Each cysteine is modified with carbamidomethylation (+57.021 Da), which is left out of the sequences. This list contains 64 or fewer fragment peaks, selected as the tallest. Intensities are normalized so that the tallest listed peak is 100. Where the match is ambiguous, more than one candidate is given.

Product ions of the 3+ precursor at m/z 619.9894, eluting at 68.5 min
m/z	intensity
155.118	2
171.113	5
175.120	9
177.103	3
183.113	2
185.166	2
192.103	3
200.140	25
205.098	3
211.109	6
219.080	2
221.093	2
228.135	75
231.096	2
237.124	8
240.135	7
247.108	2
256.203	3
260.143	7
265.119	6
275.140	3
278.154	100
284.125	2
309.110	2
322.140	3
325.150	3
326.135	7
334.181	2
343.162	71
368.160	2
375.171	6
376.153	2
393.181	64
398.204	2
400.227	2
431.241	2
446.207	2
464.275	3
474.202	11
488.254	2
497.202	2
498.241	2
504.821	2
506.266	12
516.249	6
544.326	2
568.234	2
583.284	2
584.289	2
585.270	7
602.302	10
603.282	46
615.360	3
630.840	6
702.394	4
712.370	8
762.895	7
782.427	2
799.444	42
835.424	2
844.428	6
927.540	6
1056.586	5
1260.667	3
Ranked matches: {"GIYTYGFEKPSAIQQR": "99%"}
Molecular formula: C85H128N22O25 | Theoretical neutral mass: 1856.9421 Da | Precursor error: +2.3 ppm | Cleavages seen: 12 of 15 | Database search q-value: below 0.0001 | Source protein: RNA helicase (692360, Q0PZE7) | Taxon: Bombyx mori | Measured neutral mass: 1856.946 Da
Assignments: y(1)+ (175.120); y(3)+ (431.241); y(4)+ (544.326); y(5)+ (615.360); y(6)+ (702.394); y(7)+ (799.444); y(7)++ (400.227); y(8)+ (927.540); y(8)++ (464.275); y(9)+ (1056.586); y(11)+ (1260.667); y(11)++ (630.840); y(12)++ (712.370); y(13)++ (762.895); y(14)++ (844.428); b(2)+ (171.113); b(3)+ (334.181); y(14)-H2O++ (835.424)

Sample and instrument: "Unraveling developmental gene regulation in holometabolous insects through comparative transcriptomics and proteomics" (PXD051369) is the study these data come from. Taxon: Bombyx mori. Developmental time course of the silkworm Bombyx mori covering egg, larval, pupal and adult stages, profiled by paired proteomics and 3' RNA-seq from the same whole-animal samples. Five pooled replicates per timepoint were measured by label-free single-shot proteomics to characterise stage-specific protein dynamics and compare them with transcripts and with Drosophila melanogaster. Proteolytic enzyme: trypsin. Setup: Orbitrap Exploris 480, HCD.